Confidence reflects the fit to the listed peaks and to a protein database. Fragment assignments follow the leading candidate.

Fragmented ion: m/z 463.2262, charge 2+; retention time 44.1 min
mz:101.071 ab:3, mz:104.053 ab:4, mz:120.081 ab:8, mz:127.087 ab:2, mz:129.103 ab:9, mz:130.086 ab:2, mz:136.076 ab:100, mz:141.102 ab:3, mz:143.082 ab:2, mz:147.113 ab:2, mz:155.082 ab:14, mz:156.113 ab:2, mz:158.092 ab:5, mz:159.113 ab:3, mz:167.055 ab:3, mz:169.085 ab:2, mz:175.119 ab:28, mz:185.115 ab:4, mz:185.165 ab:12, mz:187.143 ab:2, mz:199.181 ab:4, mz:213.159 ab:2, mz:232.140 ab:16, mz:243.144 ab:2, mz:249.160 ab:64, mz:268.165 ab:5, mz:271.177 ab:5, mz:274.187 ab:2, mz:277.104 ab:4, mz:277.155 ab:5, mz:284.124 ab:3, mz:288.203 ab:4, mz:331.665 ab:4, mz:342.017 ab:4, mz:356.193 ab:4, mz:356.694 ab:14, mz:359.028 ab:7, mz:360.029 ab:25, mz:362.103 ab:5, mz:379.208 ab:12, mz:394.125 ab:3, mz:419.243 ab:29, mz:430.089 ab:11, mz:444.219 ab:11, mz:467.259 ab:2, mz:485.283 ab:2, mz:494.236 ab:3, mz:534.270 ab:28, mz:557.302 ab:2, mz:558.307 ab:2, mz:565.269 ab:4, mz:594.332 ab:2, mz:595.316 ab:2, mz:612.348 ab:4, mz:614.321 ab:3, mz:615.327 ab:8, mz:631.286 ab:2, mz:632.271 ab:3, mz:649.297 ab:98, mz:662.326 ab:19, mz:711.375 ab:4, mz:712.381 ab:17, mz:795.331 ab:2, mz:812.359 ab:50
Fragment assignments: 175.119 y1 +R; 288.203 y2 +I; 419.243 y3 +M; 534.270 y4 +D; 649.297 y5 +D; 812.359 y6 +Y; 277.155 b2 +LY; 158.092 y1-NH3; 271.177 y2-NH3; 631.286 y5-H2O; 632.271 y5-NH3; 795.331 y6-NH3; 249.160 a2; 362.103 internal-DDM; 394.125 internal-YDD; 104.053 imm(M); 136.076 imm(Y)
Best hit: LYDDMIR (confident)
Elemental formula: C40H64N10O13S
Precursor error: +0.4 ppm
Share of listed intensity explained: 61%
Bond coverage: 6 of 6
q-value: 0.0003
From protein: Intraflagellar transport protein 172 homolog (Ift172, Q6VH22)
Protein's organism: Mus musculus
Likely also present: VIPGLPDGR [z=2] - 213.159 b2; 232.140 y2; 444.219 y4; 557.302 y5; 614.321 y6; 711.375 y7

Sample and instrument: The origin of the sample is Mus musculus. Sample details: strain: E14 mouse embryonic stem cells; material: cell lysate; genotype: stable expression of human PADI4; extract: cyclic peptide pull-down. Protein cleavage by trypsin. Instrument: Q Exactive (fragmentation by HCD).